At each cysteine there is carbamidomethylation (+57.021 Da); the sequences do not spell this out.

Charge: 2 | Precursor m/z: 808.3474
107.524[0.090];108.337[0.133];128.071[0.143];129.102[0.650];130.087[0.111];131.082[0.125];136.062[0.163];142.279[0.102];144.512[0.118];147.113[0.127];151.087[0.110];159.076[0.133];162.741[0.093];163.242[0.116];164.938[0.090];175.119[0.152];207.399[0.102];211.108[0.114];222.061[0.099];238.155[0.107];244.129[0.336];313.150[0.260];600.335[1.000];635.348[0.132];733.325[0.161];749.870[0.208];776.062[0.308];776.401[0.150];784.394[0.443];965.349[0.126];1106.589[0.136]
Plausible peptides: unidentified
Observed mass: 1614.680 Da

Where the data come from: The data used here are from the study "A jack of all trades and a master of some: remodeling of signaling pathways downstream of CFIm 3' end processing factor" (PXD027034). Species of origin: Homo sapiens. Conditions of this sample: material: cultured cells (cell line). Recorded on Q Exactive HF.